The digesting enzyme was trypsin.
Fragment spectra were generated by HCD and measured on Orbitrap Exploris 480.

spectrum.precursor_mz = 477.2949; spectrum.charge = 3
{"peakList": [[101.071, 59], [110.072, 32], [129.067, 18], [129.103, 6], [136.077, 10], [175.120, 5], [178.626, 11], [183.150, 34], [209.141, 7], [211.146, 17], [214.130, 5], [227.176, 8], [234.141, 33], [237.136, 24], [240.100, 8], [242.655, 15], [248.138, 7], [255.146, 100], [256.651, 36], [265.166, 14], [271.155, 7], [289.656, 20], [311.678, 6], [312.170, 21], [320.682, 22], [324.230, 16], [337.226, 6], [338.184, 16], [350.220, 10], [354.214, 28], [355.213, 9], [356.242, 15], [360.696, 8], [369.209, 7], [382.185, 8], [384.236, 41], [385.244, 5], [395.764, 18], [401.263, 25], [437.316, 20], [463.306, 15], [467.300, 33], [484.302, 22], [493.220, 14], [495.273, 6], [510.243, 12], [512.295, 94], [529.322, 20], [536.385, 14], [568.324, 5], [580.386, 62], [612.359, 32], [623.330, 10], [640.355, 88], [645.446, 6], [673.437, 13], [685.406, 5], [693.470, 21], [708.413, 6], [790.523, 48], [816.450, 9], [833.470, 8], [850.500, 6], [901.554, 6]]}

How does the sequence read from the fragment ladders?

The precursor is at m/z 477.2949, its charge is 3+, and its neutral mass is 1428.863 Da.

In the y series, reading runs from the C-terminus and begins at water plus a proton (19.018):
y2 255.146: +236.128 = a gap, perhaps H + V
y3 354.214: +99.068 = V
y4 467.300: +113.086 = L/I
y5 580.386: +113.086 = L/I
y6 693.470: +113.084 = L/I
y7 790.523: +97.053 = P
Delta (MH+ - last y): 639.35 = an unassigned stretch

The b series goes from the N-terminus, and its starting value is a proton (1.007):
b2 214.130: +213.123 = a gap, perhaps G + R, or N + V
b3 271.155: +57.025 = G
b4 384.236: +113.081 = L/I
b5 512.295: +128.059 = Q
b6 640.355: +128.060 = Q
b8 850.500: +210.145 = a gap, perhaps L/I + P

Together the steps give [213.123]GLQQPLLLV[236.128], with each open stretch written as its mass. Leu and Ile weigh the same, so both are written L.

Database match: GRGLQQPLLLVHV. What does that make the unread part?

The gap of 213.123 is GR, calculated 213.123.
The gap of 236.128 is HV, calculated 236.127.
The whole peptide comes to 1428.857 Da, against 1428.863 measured.

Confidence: very high, 99%
Peaks accounted for: {"255.15": "y(2)", "512.30": "b(5)", "640.36": "b(6)", "580.39": "y(5)", "101.07": "immonium Q", "790.52": "y(7)", "384.24": "b(4)", "256.65": "b(5)^2", "183.15": "PL-CO internal", "467.30": "y(4)", "612.36": "a(6)", "110.07": "immonium H", "354.21": "y(3)", "237.14": "y(2)-H2O", "484.30": "a(5)", "320.68": "b(6)^2", "312.17": "b(6)-NH3^2", "693.47": "y(6)", "437.32": "PLLL internal", "395.76": "y(7)^2", "211.15": "PL internal", "324.23": "PLL internal", "356.24": "a(4)", "463.31": "LLVH internal", "536.39": "PLLLV internal", "350.22": "LVH internal", "623.33": "b(6)-NH3", "136.08": "b(3)^2", "360.70": "b(7)-NH3^2", "227.18": "LL internal", "833.47": "b(8)-NH3", "248.14": "b(5)-NH3^2", "271.16": "b(3)", "369.21": "b(7)^2", "495.27": "b(5)-NH3", "850.50": "b(8)", "311.68": "b(6)-H2O^2", "901.55": "y(8)-NH3", "214.13": "b(2)"}